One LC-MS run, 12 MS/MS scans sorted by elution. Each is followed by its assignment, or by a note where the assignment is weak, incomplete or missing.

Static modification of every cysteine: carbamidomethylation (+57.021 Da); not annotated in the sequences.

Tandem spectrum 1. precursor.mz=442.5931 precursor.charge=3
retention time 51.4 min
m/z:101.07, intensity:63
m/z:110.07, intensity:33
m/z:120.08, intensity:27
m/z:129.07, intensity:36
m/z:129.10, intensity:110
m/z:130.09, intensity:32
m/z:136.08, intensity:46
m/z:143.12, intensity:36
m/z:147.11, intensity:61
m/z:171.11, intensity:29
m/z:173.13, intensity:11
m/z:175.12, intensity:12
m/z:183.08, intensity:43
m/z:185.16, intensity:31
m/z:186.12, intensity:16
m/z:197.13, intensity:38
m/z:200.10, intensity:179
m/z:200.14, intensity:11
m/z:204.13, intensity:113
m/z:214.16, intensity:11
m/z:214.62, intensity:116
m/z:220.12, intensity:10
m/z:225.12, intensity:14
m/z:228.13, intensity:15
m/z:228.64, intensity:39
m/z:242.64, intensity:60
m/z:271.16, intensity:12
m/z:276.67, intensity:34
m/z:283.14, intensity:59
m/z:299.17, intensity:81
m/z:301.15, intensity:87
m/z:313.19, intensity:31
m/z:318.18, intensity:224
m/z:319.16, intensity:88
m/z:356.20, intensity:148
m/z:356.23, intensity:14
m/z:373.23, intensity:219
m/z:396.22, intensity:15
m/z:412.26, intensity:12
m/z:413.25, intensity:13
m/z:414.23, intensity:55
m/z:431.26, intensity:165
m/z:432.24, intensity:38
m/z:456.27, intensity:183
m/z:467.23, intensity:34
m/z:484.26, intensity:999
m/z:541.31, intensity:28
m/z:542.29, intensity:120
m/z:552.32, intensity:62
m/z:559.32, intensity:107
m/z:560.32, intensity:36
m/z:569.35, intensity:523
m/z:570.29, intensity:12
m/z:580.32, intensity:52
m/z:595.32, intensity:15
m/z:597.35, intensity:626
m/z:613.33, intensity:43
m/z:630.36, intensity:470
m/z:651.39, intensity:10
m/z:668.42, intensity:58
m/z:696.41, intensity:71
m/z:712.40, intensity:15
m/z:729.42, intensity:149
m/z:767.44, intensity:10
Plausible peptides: no confident match

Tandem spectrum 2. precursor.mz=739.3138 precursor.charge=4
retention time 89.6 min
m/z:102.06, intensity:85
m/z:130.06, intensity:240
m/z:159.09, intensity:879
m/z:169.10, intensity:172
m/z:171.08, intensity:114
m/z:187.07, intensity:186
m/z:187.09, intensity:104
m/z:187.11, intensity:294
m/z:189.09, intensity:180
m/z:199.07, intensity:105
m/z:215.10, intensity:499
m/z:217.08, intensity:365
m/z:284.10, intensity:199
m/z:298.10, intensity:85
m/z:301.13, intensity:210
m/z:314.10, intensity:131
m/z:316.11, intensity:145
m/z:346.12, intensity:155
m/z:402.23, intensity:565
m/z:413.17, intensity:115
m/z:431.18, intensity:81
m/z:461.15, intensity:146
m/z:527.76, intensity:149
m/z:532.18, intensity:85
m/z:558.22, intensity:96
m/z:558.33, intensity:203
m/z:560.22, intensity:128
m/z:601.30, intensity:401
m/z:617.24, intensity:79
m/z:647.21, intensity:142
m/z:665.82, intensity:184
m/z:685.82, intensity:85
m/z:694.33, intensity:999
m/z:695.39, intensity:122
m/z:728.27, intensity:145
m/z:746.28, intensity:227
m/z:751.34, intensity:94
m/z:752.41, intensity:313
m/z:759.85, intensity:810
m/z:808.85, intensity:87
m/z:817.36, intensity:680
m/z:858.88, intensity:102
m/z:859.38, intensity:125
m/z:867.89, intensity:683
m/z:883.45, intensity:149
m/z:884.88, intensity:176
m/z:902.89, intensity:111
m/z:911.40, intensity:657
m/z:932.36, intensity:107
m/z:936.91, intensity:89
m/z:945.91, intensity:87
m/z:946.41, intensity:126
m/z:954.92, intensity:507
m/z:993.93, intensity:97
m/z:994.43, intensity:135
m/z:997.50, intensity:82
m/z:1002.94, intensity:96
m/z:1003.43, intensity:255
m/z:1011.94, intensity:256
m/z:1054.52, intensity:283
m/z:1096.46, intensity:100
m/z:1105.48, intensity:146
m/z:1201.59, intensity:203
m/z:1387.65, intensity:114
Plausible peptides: no reliable match

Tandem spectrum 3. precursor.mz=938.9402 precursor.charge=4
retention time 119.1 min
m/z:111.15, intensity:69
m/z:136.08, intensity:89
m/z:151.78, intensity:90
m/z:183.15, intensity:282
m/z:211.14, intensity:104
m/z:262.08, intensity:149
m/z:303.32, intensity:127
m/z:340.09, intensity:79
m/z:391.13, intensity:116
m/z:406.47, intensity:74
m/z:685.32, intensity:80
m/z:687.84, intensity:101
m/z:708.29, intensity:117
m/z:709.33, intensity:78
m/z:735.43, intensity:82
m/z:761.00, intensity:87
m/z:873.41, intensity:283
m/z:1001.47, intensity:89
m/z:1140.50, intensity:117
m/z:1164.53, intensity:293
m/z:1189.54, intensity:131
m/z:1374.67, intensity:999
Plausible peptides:
* M(ox)NEQTLAIHAGYEKDAQ(deam)GTMAVPIYQSTAYEFR isolated at M+2 [0.30]
* M(ox)NEQ(deam)TLAIHAGYEKDAQGTMAVPIYQSTAYEFR isolated at M+2 [0.25]
* M(ox)NEQTLAIHAGYEKDAQGTMAVPIYQSTAYEFR isolated at M+3 [0.05]
* another sequence or form [0.40]
Fragment ions (first sequence): {"685.32": "y5", "873.41": "y7", "1001.47": "y8", "1164.53": "y9", "1374.67": "y11", "687.84": "y11++", "262.08": "b2", "391.13": "b3", "183.15": "int. PI-CO", "211.14": "int. PI", "136.08": "Y immonium"}

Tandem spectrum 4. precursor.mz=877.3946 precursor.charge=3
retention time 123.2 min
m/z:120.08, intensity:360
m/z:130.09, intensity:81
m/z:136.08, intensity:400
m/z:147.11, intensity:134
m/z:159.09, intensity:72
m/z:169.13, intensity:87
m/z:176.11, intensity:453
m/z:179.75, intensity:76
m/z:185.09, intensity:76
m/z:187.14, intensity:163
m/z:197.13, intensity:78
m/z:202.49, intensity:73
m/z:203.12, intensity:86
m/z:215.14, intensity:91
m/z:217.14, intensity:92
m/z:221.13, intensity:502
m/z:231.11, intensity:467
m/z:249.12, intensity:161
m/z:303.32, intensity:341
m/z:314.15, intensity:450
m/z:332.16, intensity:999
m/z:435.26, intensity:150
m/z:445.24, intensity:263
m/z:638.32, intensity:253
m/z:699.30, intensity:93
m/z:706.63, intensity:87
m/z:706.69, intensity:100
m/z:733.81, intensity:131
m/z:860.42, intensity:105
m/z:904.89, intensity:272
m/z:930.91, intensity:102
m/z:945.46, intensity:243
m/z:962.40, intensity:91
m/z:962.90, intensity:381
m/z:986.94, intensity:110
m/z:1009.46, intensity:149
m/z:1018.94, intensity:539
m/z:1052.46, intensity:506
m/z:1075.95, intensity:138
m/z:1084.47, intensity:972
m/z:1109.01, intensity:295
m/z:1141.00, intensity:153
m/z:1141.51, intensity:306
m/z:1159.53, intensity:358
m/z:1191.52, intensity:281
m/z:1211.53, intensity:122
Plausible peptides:
* FTTIMLDNEVYGNTGGQESGM(ox)SIK with a sodium ion in place of a proton (+21.982 Da); the site is not settled [0.40]
* another sequence or form [0.60]
Fragment ions: {"147.11": "y1", "638.32": "y6", "1009.46": "y10", "904.89": "y17++", "962.40": "y18++", "1018.94": "y19++", "1084.47": "y20++", "1141.00": "y21++", "1191.52": "y22++", "249.12": "b2", "130.09": "y1-NH3", "945.46": "y10-CH4SO", "986.94": "y19-CH4SO++", "1052.46": "y20-CH4SO++", "1075.95": "y20-NH3++", "1109.01": "y21-CH4SO++", "1159.53": "y22-CH4SO++", "231.11": "b2-H2O", "332.16": "b3-H2O", "445.24": "b4-H2O", "221.13": "a2", "187.14": "int. TI-CO", "197.13": "int. TI-H2O", "215.14": "int. TI", "120.08": "F immonium", "136.08": "Y immonium", "1141.51": "y21++ 13C"}

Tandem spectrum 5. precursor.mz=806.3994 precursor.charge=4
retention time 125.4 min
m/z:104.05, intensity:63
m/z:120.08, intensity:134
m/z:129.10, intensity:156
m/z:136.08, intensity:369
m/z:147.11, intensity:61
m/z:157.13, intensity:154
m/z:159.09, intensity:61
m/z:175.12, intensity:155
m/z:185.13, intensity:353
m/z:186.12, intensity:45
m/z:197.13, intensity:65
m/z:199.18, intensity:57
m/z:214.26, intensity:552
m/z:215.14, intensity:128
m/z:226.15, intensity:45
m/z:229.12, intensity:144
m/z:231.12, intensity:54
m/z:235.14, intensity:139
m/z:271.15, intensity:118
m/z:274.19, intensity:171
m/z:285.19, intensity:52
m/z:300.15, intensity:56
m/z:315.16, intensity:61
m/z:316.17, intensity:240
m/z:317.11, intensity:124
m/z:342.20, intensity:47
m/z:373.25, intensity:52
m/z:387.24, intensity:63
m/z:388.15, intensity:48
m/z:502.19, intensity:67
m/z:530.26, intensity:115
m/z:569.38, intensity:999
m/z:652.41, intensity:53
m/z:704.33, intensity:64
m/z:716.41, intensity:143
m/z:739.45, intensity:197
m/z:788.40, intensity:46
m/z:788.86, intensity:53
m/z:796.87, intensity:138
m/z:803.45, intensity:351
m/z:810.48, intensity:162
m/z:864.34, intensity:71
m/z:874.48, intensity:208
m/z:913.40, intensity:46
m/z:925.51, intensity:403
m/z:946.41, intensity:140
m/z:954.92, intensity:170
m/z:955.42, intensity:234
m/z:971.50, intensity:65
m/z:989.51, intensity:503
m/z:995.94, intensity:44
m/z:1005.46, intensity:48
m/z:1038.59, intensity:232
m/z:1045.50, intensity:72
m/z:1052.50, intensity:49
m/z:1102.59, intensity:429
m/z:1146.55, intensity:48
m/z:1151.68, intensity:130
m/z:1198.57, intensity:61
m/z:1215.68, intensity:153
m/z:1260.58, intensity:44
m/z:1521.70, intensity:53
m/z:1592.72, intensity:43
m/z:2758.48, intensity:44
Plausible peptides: unknown

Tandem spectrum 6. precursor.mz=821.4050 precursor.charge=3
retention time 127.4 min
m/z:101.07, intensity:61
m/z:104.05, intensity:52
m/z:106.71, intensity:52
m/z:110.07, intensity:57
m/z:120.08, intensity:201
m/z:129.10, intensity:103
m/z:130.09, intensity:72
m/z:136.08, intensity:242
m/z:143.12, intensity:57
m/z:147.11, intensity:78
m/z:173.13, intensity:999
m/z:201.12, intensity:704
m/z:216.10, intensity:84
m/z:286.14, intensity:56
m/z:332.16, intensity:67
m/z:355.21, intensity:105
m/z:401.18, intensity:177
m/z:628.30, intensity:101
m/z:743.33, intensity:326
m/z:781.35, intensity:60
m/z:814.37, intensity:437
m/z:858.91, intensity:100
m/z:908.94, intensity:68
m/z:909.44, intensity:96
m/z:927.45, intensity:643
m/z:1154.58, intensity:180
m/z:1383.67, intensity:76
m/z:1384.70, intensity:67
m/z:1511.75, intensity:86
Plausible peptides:
* TVMSLNTGFGATQNILADSAS(fo)HAK [0.45]
* TVMSLNTGFGATQNILADS(fo)ASHAK [0.45]
Fragment ions (first sequence): {"147.11": "y1", "355.21": "y3", "628.30": "y6", "743.33": "y7", "814.37": "y8", "927.45": "y9", "1154.58": "y11", "1383.67": "y13", "1511.75": "y15", "908.94": "y18++", "201.12": "b2", "332.16": "b3", "129.10": "y1-H2O", "130.09": "y1-NH3", "909.44": "y9-H2O", "401.18": "b4-H2O", "173.13": "a2", "216.10": "int. NT", "101.07": "Q immonium", "104.05": "M immonium", "110.07": "H immonium", "120.08": "F immonium"}

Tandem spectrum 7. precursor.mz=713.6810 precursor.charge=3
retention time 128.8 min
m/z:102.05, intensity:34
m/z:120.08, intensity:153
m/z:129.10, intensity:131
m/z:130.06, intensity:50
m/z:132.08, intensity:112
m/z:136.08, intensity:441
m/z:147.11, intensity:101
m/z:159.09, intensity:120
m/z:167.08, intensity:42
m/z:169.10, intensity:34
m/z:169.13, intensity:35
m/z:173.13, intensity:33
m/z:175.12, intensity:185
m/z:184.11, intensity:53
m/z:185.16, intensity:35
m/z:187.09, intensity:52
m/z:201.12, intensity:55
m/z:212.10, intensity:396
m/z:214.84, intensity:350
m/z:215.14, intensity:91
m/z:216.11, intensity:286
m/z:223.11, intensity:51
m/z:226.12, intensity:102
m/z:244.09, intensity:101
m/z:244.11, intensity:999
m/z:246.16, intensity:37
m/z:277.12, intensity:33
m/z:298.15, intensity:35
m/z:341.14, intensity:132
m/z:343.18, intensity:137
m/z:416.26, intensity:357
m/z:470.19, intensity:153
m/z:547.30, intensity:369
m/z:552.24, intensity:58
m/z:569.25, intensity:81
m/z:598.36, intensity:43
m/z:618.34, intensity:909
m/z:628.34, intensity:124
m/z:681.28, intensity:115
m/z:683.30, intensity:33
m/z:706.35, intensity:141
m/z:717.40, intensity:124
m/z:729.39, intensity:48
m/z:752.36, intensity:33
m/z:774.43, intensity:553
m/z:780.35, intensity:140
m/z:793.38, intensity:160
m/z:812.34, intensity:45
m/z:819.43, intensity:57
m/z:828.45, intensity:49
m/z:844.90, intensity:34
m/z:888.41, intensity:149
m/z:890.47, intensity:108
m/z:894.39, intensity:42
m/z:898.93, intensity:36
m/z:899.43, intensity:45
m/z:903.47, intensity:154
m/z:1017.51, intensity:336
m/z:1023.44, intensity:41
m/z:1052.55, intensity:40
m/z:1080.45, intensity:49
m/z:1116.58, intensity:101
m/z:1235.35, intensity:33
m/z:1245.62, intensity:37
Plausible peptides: unknown

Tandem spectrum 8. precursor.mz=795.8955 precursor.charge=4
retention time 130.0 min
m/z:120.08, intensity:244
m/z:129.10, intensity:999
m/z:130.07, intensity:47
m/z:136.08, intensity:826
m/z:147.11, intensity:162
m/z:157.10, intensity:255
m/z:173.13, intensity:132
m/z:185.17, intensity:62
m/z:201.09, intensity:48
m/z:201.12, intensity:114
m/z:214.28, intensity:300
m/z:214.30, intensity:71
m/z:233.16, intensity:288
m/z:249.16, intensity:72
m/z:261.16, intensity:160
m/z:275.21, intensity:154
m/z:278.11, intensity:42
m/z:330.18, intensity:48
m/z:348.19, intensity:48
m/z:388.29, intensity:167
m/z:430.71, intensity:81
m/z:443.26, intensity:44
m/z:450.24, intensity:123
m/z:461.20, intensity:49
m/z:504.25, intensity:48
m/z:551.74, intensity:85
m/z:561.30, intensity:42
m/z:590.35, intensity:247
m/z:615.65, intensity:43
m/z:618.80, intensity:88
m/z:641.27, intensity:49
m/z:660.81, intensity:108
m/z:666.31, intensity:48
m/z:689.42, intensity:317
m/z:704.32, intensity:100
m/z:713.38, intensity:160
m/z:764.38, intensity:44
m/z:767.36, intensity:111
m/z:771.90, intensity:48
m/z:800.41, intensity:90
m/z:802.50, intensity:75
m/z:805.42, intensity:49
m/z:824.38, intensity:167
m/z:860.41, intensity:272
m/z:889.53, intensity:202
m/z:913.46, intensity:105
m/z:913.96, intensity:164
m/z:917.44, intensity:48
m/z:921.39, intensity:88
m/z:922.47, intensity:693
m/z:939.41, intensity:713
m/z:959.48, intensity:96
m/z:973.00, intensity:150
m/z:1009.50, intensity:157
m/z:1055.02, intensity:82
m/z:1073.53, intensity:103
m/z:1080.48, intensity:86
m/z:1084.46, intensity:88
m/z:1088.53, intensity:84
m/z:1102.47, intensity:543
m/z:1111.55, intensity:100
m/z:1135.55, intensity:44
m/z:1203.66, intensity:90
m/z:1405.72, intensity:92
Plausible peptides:
* GVAEEDIMINYTPFGHADW(ox)QSIVSDIKK isolated at M+1 [0.65]
* GVAEEDIMINYTPFGH(ox)ADWQSIVSDIKK isolated at M+1 [0.20]
Fragment ions (first sequence): {"147.11": "y1", "275.21": "y2", "388.29": "y3", "590.35": "y5", "689.42": "y6", "802.50": "y7", "889.53": "y8", "1405.72": "y12", "771.90": "y13++", "800.41": "y14++", "922.47": "y16++", "973.00": "y17++", "1111.55": "y19++", "157.10": "b2", "913.46": "y16-H2O++", "913.96": "y16-NH3++", "129.10": "a2", "173.13": "int. SI-CO", "201.09": "int. AE", "201.12": "int. SI", "278.11": "int. NY", "120.08": "F immonium", "136.08": "Y immonium"}

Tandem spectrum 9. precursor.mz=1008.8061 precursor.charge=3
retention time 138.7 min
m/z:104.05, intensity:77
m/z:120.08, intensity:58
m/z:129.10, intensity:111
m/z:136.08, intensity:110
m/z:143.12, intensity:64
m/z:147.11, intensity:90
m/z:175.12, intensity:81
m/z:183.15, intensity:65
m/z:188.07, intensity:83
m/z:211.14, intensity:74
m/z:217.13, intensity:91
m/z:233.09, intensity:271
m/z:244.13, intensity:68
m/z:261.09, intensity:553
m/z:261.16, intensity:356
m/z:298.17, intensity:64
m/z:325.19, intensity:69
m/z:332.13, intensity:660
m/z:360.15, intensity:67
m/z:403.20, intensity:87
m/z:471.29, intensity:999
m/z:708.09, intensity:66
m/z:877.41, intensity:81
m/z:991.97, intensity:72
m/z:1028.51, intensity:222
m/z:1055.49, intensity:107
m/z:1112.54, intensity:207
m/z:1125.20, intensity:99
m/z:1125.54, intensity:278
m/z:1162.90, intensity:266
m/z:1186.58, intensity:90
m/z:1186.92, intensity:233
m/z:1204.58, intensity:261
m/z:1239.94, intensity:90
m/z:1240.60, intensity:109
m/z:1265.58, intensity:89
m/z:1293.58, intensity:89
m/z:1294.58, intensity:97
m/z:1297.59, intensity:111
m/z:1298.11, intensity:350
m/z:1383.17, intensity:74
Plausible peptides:
* MEAVDAGQIEGGLPFDGSSIENWQPINK with a sodium ion in place of a proton (+21.982 Da); the site is not settled [0.40]
* another sequence or form [0.60]
Fragment ions: {"147.11": "y1", "261.16": "y2", "471.29": "y4", "1028.51": "y8", "877.41": "y15++", "1055.49": "y19++", "1204.58": "y22++", "261.09": "b2", "332.13": "b3", "129.10": "y1-H2O", "244.13": "y2-NH3", "233.09": "a2", "183.15": "int. LP-CO", "211.14": "int. LP", "325.19": "int. PIN", "104.05": "M immonium", "120.08": "F immonium"}

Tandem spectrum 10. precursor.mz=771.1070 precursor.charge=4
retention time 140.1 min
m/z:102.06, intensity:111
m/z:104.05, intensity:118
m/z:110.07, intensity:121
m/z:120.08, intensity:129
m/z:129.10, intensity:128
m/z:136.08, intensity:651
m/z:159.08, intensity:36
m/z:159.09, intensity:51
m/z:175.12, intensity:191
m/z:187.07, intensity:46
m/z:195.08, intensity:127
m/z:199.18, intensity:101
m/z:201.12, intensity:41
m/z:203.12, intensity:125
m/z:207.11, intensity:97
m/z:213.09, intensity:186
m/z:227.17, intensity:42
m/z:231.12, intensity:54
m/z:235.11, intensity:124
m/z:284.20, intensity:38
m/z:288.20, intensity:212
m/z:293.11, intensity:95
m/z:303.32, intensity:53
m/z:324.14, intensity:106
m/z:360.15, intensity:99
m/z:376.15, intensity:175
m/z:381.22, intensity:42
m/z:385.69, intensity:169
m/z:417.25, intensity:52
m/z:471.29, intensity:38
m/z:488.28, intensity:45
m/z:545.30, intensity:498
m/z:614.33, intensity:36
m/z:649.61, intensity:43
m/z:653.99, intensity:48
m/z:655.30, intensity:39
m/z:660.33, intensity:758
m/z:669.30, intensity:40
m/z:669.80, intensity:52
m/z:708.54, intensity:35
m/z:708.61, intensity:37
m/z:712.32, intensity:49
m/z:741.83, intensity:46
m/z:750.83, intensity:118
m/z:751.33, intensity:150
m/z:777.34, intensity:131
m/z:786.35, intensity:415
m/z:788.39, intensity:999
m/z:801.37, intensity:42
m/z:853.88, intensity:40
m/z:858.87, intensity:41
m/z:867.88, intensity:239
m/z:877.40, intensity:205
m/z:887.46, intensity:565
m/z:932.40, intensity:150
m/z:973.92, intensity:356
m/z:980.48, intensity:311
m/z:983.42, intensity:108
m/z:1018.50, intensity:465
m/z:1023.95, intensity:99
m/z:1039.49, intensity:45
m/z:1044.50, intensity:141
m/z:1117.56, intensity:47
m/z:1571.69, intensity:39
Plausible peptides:
* HWDKYFPDFTYAYETVMVQN(deam)GAELR [0.99]
Fragment ions: {"175.12": "y1", "288.20": "y2", "417.25": "y3", "488.28": "y4", "545.30": "y5", "660.33": "y6", "788.39": "y7", "887.46": "y8", "1018.50": "y9", "1117.56": "y10", "324.14": "b2", "877.40": "b6", "669.30": "b10++", "750.83": "b11++", "1571.69": "b12", "786.35": "b12++", "867.88": "b13++", "932.40": "b14++", "385.69": "y7-H2O++", "712.32": "b5-H2O", "741.83": "b11-H2O++", "777.34": "b12-H2O++", "858.87": "b13-H2O++", "973.92": "b15-H2O++", "1023.95": "b16-NH3++", "201.12": "int. TV", "203.12": "int. VM-CO", "207.11": "int. YA-CO", "213.09": "int. PD", "231.12": "int. VM", "235.11": "int. YA", "293.11": "int. YE", "360.15": "int. FPD", "102.06": "E immonium", "104.05": "M immonium", "110.07": "H immonium", "120.08": "F immonium", "136.08": "Y immonium", "159.09": "W immonium", "669.80": "b10++ 13C", "751.33": "b11++ 13C"}

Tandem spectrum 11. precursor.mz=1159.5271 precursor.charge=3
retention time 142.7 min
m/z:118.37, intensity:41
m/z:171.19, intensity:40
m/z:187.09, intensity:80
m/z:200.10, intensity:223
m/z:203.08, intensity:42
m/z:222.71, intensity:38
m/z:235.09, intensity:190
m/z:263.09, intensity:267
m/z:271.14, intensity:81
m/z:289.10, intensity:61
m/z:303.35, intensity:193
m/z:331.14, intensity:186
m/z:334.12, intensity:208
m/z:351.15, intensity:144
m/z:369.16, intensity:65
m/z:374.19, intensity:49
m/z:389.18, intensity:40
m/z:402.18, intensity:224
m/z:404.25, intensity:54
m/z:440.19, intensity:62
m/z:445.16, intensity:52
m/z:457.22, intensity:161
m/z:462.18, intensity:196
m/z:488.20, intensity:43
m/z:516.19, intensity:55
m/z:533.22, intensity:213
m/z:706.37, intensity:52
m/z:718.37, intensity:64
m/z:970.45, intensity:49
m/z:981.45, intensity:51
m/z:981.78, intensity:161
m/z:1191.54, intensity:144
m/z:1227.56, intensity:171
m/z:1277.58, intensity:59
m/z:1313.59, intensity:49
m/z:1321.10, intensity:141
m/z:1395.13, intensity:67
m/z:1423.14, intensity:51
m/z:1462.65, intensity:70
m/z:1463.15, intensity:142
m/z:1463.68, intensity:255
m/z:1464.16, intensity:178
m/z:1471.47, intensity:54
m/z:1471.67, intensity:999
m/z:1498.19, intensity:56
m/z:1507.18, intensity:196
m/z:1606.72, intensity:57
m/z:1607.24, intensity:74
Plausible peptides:
* MMAQAPGFSTAWENSLQEAEREYEANESGLK isolated at M+2 [0.90]
Fragment ions: {"404.25": "y4", "718.37": "y7", "1191.54": "y20++", "1277.58": "y22++", "1321.10": "y23++", "1423.14": "y25++", "1471.67": "y26++", "1507.18": "y27++", "1606.72": "y29++", "263.09": "b2", "334.12": "b3", "462.18": "b4", "533.22": "b5", "1498.19": "y27-H2O++", "445.16": "b4-NH3", "516.19": "b5-NH3", "235.09": "a2", "200.10": "int. AQ", "203.08": "int. MA", "271.14": "int. AQA", "331.14": "int. MAQ", "389.18": "int. PGFS", "402.18": "int. MAQA"}

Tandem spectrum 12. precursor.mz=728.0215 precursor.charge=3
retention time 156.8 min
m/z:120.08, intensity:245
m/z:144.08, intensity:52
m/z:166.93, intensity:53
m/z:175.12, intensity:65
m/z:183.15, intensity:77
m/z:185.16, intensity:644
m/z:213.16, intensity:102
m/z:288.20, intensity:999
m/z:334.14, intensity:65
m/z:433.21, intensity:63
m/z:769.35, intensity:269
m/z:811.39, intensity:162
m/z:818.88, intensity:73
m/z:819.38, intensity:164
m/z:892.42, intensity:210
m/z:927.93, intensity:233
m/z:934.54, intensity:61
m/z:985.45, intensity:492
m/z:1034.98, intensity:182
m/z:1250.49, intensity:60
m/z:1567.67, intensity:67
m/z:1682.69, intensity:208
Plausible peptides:
* IVDAFVPLSEMFGYSTDLR + a sodium ion in place of a proton (+21.982 Da) (site open) [0.90]
Fragment ions: {"175.12": "y1", "288.20": "y2", "811.39": "y7", "769.35": "y13++", "818.88": "y14++", "892.42": "y15++", "927.93": "y16++", "985.45": "y17++", "1034.98": "y18++", "213.16": "b2", "185.16": "a2", "334.14": "int. DAF", "433.21": "int. VDAF", "120.08": "F immonium"}

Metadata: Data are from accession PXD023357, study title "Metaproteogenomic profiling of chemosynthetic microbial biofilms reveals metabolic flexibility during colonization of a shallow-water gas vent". Metaproteogenomic study of filamentous chemosynthetic microbial biofilms at a shallow-water CO2/H2S gas vent, comparing a young biofilm (grown 4 days on glass slides) with an established filament community on rocks. One sample of each stage was analysed by label-free metaproteomics, with metagenomes used for protein identification. The sample: organism: microbial mat metagenome (Epsilon- and Gammaproteobacteria); material: filamentous microbial biofilm; setting: shallow-water marine gas vent, about 3 m depth; extract: total protein, Laemmli buffer and urea, in-gel trypsin digest; method: label-free nanoLC-MS/MS, C18, Q Exactive HF, data-dependent acquisition. Proteolysis was carried out with trypsin.